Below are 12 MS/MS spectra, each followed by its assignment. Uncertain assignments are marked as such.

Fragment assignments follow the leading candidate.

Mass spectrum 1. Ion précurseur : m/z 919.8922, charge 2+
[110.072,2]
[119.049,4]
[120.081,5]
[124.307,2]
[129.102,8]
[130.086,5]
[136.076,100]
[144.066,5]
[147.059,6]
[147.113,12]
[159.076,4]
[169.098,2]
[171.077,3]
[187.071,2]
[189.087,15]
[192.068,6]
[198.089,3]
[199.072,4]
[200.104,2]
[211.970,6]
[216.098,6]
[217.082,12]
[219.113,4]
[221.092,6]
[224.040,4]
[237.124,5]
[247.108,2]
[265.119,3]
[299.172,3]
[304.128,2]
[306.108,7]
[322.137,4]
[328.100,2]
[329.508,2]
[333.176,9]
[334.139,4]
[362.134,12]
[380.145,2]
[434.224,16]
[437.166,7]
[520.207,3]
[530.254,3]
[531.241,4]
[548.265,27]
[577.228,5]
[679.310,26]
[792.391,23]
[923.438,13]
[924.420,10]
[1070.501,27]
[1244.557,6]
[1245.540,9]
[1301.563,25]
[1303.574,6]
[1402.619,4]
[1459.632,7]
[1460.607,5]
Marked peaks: y1 +K at 147.113, y3 +GE at 333.176, y4 +T at 434.224, y5 +N at 548.265, y6 +M at 679.310, y7 +L at 792.391, y8 +M at 923.438, y9 +F at 1070.501, y10 +C[+71.0371] at 1244.557, y11 +G at 1301.563, y12 +T at 1402.619, y13 +G at 1459.632, b2 +N[+0.9840]T at 217.082, b3 +Y at 380.145, b4 +G at 437.166, y1-H2O at 129.102, y1-NH3 at 130.086, y5-H2O at 530.254, y5-NH3 at 531.241, b2-H2O at 199.072, b3-H2O at 362.134, b5-H2O at 520.207, b6-H2O at 577.228, a2 at 189.087, internal-GT at 159.076, internal-GE at 187.071, internal-NT-H2O at 198.089, internal-NT at 216.098, internal-YG at 221.092, internal-TY-CO at 237.124, internal-TY-H2O at 247.108, internal-TY at 265.119, internal-TYG-H2O at 304.128, internal-TYG at 322.137, immonium F at 120.081, immonium Y at 136.076
Proposed sequence: N[+0.9840]TYGTGC[+71.0371]FMLMNTGEK
Confidence: highly likely
Competing matches: none close

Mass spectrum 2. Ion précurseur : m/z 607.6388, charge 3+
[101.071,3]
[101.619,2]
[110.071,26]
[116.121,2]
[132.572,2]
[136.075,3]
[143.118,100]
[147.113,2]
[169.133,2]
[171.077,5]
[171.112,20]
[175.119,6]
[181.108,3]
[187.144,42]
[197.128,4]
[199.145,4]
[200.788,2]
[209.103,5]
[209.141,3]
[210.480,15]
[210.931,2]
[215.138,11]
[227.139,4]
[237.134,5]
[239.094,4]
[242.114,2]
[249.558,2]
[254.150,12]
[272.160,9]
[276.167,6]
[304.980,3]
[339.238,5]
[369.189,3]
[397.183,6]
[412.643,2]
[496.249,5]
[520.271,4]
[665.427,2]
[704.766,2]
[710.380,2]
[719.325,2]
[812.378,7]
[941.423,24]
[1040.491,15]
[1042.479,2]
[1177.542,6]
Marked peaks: y1 +R at 175.119, y2 +T at 276.167, y4 +TE(+14.02) at 520.271, y6 +YE at 812.378, y7 +E at 941.423, y8 +V at 1040.491, y9 +H at 1177.542, b2 +GI at 171.112, b3 +T at 272.160, b3-H2O at 254.150, a2 at 143.118, internal-AH-CO at 181.108, internal-IT-CO at 187.144, internal-IT-H2O at 197.128, internal-AH at 209.103, internal-HV-CO at 209.141, internal-IT at 215.138, internal-HV at 237.134, internal-STAH at 397.183, immonium H at 110.071, immonium Y at 136.075
Proposed sequence: GITISTAHVEYETE(+14.02)TR
Confidence: highly likely
Competing matches: none close
Backbone bonds with an ion: 9 of 15

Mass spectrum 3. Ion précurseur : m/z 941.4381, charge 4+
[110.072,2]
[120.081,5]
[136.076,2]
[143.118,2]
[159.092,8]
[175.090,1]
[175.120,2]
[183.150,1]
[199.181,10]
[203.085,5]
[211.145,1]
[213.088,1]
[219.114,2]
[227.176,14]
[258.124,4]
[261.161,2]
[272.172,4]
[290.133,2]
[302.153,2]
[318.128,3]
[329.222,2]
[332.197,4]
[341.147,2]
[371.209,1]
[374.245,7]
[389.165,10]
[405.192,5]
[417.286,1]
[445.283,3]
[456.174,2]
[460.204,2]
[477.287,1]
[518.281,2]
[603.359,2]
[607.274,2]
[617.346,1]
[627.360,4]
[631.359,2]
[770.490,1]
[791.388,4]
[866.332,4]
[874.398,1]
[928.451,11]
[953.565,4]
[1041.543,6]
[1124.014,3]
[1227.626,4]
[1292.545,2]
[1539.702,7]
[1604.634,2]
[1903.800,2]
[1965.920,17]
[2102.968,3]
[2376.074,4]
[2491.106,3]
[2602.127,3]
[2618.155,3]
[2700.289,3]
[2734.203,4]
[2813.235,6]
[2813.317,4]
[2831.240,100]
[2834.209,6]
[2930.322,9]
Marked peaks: -
Proposed sequence: none found

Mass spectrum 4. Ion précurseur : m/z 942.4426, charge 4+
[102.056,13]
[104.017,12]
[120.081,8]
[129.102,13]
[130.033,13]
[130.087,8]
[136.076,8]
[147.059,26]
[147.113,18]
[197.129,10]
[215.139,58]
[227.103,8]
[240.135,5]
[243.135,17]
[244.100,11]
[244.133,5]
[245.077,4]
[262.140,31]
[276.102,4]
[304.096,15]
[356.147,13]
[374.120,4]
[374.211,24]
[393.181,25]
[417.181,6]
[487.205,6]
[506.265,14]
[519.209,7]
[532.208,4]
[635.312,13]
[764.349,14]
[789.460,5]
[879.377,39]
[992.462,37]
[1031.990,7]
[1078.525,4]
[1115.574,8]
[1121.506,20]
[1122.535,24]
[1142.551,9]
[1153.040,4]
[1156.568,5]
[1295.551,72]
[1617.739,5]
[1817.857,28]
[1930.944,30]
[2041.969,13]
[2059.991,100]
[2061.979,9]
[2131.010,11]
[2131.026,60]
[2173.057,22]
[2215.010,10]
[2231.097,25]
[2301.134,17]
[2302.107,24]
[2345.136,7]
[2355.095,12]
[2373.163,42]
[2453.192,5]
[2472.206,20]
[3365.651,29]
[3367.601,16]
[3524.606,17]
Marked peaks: y1 +K at 147.113, y2 +D at 262.140, y3 +M at 393.181, y4 +L at 506.265, y5 +E at 635.312, y6 +E at 764.349, y7 +D at 879.377, y8 +L at 992.462, y9 +E at 1121.506, y10 +C[+71.0371] at 1295.551, y29 at 3524.606, b2 +EI at 243.135, b17 at 2059.991, b18 +I at 2173.057, b19 +E at 2302.107, b20 +A at 2373.163, b21 +V at 2472.206, y1-H2O at 129.102, y1-NH3 at 130.087, y2-H2O at 244.133, b17-H2O at 2041.969, b18-NH3^2+ at 1078.525, b19-H2O^2+ at 1142.551, a1 at 102.056, a2 at 215.139, internal-PE at 227.103, internal-DE at 245.077, internal-C[+71.0371]E-CO at 276.102, internal-C[+71.0371]E at 304.096, internal-PEE at 356.147, internal-DEE at 374.120, internal-C[+71.0371]EL at 417.181, internal-ELDE at 487.205, internal-PEEY at 519.209, internal-C[+71.0371]ELD at 532.208, immonium Y at 136.076
Proposed sequence: EIPEEYKEQAEELRN[+0.9840]SLIEAVC[+71.0371]ELDEELMDK
Confidence: about even
Competing matches: EIPEEYKEQ[+0.9840]AEELRNSLIEAVC[+71.0371]ELDEELMDK (less likely)

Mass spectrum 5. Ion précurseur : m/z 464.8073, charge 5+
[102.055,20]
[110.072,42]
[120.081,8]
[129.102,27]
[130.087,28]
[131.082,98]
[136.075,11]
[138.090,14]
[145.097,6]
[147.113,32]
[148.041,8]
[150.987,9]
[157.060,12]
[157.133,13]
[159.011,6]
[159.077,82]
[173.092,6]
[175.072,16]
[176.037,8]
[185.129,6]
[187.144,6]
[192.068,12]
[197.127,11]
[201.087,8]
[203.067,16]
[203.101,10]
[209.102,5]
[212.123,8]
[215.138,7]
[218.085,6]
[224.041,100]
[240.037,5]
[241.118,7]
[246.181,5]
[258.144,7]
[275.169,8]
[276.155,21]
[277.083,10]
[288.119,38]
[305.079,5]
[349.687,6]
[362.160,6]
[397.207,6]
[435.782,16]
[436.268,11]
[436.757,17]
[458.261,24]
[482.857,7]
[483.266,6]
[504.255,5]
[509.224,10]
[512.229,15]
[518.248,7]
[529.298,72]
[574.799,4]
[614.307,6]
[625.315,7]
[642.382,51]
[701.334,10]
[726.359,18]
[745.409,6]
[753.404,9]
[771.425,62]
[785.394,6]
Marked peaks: y1 +K at 147.113, y3 +AG at 275.169, y3^2+ at 138.090, y5 +AH at 483.266, y6 +M at 614.307, y7 +S at 701.334, y1-H2O at 129.102, y1-NH3 at 130.087, y3-NH3 at 258.144, immonium E at 102.055, immonium H at 110.072
Proposed sequence: C[+71.0371]ETEGN[+0.9840]PHTHEAGALSMAHAGK
Confidence: about even
Competing matches: none close

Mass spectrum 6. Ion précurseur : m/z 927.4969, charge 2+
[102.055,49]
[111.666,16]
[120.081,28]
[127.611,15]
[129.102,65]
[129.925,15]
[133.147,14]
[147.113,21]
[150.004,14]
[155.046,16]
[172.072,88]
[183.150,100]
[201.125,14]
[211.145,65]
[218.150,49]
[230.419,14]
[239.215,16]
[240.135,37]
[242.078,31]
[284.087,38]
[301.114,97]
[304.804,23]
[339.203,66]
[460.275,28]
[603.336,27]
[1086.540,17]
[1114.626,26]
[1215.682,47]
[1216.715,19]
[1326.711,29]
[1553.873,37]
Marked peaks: y2 +KA at 218.150, y4 +IE at 460.275, y5 +E(+14.02) at 603.336, y10 at 1114.626, y11 +T at 1215.682, y14 +PIQ at 1553.873, b2 +NG at 172.072, b3 +E at 301.114, y2-NH3 at 201.125, y12-NH3 at 1326.711, b2-NH3 at 155.046, b3-NH3 at 284.087, internal-PI-CO at 183.150, internal-PI at 211.145, internal-PIQ at 339.203, immonium E at 102.055
Proposed sequence: NGEPIQTGDLLLE(+14.02)IEKA
Confidence: about even
Competing matches: none close

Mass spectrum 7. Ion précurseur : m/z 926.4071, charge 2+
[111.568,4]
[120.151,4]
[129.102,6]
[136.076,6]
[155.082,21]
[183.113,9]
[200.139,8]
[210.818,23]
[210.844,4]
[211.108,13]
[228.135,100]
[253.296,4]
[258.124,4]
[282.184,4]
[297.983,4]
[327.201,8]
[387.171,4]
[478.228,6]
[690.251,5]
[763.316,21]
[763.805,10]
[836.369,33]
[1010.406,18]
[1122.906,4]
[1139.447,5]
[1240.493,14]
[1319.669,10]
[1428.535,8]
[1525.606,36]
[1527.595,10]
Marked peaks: y4 at 478.228, y7 +PSC[+71.0371] at 836.369, y8 +C[+71.0371] at 1010.406, y9 +E at 1139.447, y10 +T at 1240.493, y12 +GM at 1428.535, y13 +P at 1525.606, y13^2+ at 763.316, b2 +LN at 228.135, b3 +V at 327.201, y1-H2O at 129.102, b2-NH3 at 211.108, a2 at 200.139, internal-PG at 155.082, internal-PGMT at 387.171, internal-PGMTEC[+71.0371] at 690.251
Proposed sequence: LNVPGMTEC[+71.0371]PSC[+71.0371]GE[+14.0157]MK
Confidence: less likely
Competing matches: none close

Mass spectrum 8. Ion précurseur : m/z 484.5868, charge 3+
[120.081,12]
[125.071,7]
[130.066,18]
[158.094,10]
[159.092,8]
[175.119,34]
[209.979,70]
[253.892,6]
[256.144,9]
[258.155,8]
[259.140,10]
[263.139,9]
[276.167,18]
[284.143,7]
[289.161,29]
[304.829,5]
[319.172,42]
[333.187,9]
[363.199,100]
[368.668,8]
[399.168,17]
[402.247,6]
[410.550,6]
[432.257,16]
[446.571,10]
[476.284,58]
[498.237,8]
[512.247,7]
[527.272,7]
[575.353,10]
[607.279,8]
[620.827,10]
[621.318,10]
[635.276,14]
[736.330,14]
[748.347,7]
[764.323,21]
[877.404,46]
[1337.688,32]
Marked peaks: y1 +R at 175.119, y2 +T at 276.167, y3 +S at 363.199, y4 +I at 476.284, y5 +V at 575.353, y10^2+ at 621.318, b5 at 635.276, b7 +LE at 877.404, y1-NH3 at 158.094, y2-H2O at 258.155, y2-NH3 at 259.140, a5 at 607.279, internal-PWD(+23.96)VLE at 764.323, immonium W at 159.092
Proposed sequence: IPWDVLEVISTR + an aluminium ion in place of three protons (+23.958 Da) (site open)
Confidence: highly likely
Competing matches: none close

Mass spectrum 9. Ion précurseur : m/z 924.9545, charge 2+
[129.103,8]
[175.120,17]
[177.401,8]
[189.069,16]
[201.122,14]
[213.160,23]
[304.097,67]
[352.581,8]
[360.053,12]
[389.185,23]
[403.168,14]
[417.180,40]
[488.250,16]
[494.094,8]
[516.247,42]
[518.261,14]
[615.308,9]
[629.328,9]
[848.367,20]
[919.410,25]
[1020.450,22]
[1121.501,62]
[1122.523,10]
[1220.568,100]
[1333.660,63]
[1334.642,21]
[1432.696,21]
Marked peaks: y1 +R at 175.120, y4 +E(+14.02)EA at 518.261, y7 +NTD at 848.367, y8 +A at 919.410, y9 +T at 1020.450, y10 +T at 1121.501, y11 +V at 1220.568, y12 +I at 1333.660, b2 +GM at 189.069, b3 +D at 304.097, b4 +I at 417.180, b5 +V at 516.247, b6 +I at 629.328, a4 at 389.185, a5 at 488.250, internal-VT at 201.122, internal-IV at 213.160
Proposed sequence: GMDIVIVTTANTDE(+14.02)EAR
Confidence: about even
Competing matches: GMDIVIVTTANTDEE(+14.02)AR (about even)

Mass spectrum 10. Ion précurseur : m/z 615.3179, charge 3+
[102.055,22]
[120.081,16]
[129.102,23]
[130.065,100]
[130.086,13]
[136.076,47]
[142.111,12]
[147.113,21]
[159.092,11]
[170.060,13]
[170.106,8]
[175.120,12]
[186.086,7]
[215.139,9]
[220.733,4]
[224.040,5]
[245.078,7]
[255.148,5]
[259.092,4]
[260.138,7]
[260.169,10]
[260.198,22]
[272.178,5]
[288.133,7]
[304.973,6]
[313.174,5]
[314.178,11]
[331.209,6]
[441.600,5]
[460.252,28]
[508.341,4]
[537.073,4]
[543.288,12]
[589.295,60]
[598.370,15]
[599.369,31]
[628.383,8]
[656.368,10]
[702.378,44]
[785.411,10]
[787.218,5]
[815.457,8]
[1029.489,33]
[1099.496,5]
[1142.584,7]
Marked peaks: y1 +R at 175.120, y4 +E(+14.02)AA at 460.252, y5 +E at 589.295, y6 +I at 702.378, y7 +L at 815.457, b5 at 543.288, b6 +I at 656.368, b7 +E at 785.411, b9 +ED at 1029.489, b10 +L at 1142.584, immonium E at 102.055
Proposed sequence: RGDITIEEDLIEE(+14.02)AAR
Confidence: about even
Competing matches: RGDITIEEDLIEEAAR(+14.02) (less likely)

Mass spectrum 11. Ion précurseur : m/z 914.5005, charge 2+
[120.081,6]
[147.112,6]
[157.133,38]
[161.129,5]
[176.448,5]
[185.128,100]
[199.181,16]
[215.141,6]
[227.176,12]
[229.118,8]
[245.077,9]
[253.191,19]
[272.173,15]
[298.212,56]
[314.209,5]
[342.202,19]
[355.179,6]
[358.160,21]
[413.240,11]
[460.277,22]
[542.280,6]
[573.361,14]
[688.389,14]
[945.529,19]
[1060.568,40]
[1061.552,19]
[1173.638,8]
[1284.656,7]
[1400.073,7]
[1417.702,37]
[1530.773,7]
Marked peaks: -
Proposed sequence: none found

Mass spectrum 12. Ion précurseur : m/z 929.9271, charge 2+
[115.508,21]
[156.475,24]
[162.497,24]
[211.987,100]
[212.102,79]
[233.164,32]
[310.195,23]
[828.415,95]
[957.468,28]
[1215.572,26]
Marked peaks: y7 at 828.415, y8 +E at 957.468, y10 +EE at 1215.572, a2 at 233.164, internal-PN at 212.102
Proposed sequence: IFPNGDEEEPNE(+14.02)EGLR
Confidence: less likely
Competing matches: IFPNGDEEEPNEE(+14.02)GLR (less likely)

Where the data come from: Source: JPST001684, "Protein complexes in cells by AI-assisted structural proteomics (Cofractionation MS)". Derived from Bacillus subtilis subsp. subtilis str. 168. The study maps protein–protein interactions in Bacillus subtilis by combining in-cell crosslinking MS, co-fractionation MS and AlphaFold-Multimer structure prediction. In this co-fractionation dataset, lysates of cells crosslinked in vivo with DSSO and of untreated cells (three replicates each) were separated by size exclusion chromatography and fractions analysed by label-free LC-MS/MS to compare co-elution profiles. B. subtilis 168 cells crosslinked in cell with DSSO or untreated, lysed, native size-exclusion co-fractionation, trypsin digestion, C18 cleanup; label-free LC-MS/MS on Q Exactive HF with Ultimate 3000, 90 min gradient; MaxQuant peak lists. Enzymatic digestion was performed using trypsin.